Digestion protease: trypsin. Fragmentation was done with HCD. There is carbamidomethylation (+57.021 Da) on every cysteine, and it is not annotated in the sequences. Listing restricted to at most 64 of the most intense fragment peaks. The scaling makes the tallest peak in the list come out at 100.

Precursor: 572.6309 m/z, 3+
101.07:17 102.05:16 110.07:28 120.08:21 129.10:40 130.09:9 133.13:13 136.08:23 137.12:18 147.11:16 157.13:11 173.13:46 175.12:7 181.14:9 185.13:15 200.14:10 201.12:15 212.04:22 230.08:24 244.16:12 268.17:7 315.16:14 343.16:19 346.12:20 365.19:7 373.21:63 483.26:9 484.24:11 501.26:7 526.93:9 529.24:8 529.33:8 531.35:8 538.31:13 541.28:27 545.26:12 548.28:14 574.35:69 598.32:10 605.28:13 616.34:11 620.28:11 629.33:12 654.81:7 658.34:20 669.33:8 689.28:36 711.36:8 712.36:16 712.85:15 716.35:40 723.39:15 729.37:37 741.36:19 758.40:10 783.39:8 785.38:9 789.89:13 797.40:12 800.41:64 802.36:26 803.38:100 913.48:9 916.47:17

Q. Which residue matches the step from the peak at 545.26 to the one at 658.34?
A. gap=113.08; residue=leucine or isoleucine (L/I); residue mass=113.08

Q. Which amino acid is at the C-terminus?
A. The residue is lysine (K).

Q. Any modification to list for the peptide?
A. Nope.

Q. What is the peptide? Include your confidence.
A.
1. AKSEELAALSSQQPEK [confident, 99%]

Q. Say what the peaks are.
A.
147.11 y1+
373.21 y3+
501.26 y4+
629.33 y5+
315.16 y5++
716.35 y6+
803.38 y7+
916.47 y8+
200.14 b2+
545.26 b5+
658.34 b6+
729.37 b7+
365.19 b7++
800.41 b8+
913.48 b9+
129.10 y1-H2O+
130.09 y1-NH3+
483.26 y4-H2O+
484.24 y4-NH3+
711.36 b7-H2O+
712.36 b7-NH3+
783.39 b8-NH3+
346.12 internal SEE
101.07 imm Q
102.05 imm E

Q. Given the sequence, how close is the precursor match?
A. From the calculated m/z, 572.6319, an error of -1.7 ppm follows.

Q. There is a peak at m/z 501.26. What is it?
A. You are looking at y4+ at m/z 501.26, which corresponds to the last 4 residues (QPEK), charge 1+.

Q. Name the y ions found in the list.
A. y1, y3, y4, y5, y6, y7 and y8.

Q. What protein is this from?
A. NGFI-A-binding protein 1 (NAB1, Q13506), residues 354 to 369.